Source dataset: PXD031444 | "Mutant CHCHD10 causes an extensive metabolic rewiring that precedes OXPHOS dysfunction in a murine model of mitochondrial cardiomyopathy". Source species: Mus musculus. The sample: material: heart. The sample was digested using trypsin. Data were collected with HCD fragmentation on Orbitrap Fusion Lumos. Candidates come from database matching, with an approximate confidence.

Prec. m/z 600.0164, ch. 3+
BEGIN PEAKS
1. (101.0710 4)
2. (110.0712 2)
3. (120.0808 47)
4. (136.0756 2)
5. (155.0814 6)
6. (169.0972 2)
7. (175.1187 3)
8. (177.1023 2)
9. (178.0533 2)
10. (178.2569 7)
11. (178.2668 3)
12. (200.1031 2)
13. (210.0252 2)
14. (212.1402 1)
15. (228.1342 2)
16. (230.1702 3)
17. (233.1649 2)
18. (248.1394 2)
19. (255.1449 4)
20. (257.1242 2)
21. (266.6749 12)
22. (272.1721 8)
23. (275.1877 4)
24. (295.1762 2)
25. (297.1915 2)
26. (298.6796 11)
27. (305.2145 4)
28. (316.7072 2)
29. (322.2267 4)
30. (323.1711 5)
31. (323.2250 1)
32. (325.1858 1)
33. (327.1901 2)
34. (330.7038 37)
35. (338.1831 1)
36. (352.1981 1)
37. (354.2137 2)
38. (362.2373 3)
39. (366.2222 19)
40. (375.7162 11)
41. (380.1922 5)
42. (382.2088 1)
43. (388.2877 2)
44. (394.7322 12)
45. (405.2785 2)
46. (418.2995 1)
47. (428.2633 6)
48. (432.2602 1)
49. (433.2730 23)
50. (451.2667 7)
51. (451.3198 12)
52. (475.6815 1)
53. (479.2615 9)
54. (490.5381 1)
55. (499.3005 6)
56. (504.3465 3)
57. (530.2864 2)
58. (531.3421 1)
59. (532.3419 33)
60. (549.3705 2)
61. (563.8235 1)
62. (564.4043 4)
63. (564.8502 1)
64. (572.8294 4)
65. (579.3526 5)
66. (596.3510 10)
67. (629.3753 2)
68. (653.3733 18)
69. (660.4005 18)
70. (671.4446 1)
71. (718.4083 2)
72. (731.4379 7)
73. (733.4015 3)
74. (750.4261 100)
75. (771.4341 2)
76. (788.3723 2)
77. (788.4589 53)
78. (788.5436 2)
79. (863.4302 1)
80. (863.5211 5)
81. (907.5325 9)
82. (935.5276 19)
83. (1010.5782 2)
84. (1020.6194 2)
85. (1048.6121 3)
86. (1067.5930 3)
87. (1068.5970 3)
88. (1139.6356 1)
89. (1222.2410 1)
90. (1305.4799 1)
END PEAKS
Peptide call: [TMTpro]-GAVQAGFLPGPAGVPR - very strong, 99%
Elemental formula: C76[13C]7H133N21[15N]2O21 | Precursor error: +2.9 ppm | Explained intensity: 71% | Cleavages seen: 14 of 15 | Protein match: Exocyst complex component 8 (Exoc8, Q6PGF7) | Residues: 124-139 | Neutral mass: 1797.027 Da
Assigned peaks: Imm-Q (101.0710) | Imm-F (120.0808) | int. PG (155.0814) | int. PA (169.0972) | y1 (175.1187) | int. QA (200.1031) | int. VQ (228.1342) | y2-NH3 (255.1449) | int. QAG (257.1242) | y2 (272.1721) | y6(2+) (298.6796) | intact tag (305.2145) | int. PGPA (323.1711) | int. PAGV (325.1858) | y7(2+) (327.1901) | y3-NH3 (354.2137) | b1 (362.2373) | y8(2+) (375.7162) | int. PGPAG (380.1922) | a2 (405.2785) | y4 (428.2633) | y9(2+) (432.2602) | b2 (433.2730) | int. PGPAGV (479.2615) | y5 (499.3005) | a3 (504.3465) | b3 (532.3419) | y6 (596.3510) | y7 (653.3733) | b4 (660.4005) | b5 (731.4379) | y8-NH3 (733.4015) | y8 (750.4261) | b6-NH3 (771.4341) | b6 (788.4589) | a7 (907.5325) | b7 (935.5276) | y10 (1010.5782) | a8 (1020.6194) | b8 (1048.6121) | y11 (1067.5930) | y11+i (1068.5970)